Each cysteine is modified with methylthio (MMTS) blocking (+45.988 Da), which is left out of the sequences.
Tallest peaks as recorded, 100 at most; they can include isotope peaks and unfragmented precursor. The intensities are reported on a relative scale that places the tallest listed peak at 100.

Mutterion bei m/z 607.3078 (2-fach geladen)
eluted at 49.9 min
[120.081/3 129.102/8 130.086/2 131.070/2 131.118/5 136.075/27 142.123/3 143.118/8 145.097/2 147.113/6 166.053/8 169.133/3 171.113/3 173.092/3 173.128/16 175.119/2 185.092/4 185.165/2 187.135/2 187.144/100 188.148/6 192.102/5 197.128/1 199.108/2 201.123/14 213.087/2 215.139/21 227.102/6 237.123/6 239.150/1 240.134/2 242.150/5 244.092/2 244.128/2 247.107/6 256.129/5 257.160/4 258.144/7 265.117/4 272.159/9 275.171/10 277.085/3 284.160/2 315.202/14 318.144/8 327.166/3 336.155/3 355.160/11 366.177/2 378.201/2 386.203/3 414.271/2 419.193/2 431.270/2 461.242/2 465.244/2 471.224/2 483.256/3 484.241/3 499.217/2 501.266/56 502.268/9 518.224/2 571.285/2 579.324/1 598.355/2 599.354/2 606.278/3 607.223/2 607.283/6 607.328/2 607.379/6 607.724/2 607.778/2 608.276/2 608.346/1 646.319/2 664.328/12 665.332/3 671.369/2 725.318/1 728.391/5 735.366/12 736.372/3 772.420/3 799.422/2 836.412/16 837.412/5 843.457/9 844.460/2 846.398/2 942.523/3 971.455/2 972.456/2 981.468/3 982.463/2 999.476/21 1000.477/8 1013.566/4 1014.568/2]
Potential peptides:
  TIYTAYPEQK [very strong, 99%]
Elemental formula: C56H84N12O18
Mass error: -1.3 ppm
Share of listed intensity explained: 66%
Bond coverage: 7 of 9
Residues the ladder does not order: T1-I2, P7-E8
Peak labels: y1 (147.113) | y2 (275.171) | y4 (501.266) | y5 (664.328) | y6 (735.366) | y7 (836.412) | y8 (999.476) | b2 (215.139) | b3 (378.201) | y1-H2O (129.102) | y1-NH3 (130.086) | y2-H2O (257.160) | y2-NH3 (258.144) | y3-H2O (386.203) | y4-H2O (483.256) | y4-NH3 (484.241) | y5-H2O (646.319) | y8-H2O (981.468) | b2-H2O (197.128) | b4-H2O (461.242) | a2 (187.144) | internal-TA-CO (145.097) | internal-TA (173.092) | internal-PE-CO (199.108) | internal-PE (227.102) | internal-YT-CO (237.123) | internal-YT-H2O (247.107) | internal-YT (265.117) | internal-YTA-H2O (318.144) | internal-YTA (336.155) | internal-PEQ (355.160) | internal-YTAY (499.217) | internal-YPEQ (518.224) | imm(Y) (136.075) | a2 isotope (188.148) | y4 isotope (502.268) | y5 isotope (665.332) | y6 isotope (736.372) | y7 isotope (837.412) | y8-H2O isotope (982.463) | y8 isotope (1000.477)

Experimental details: organism=Marchantia polymorpha. Proteins were subjected to digestion with trypsin. The peptide ions were fragmented by HCD; the mass spectrometer was Orbitrap Exploris 480.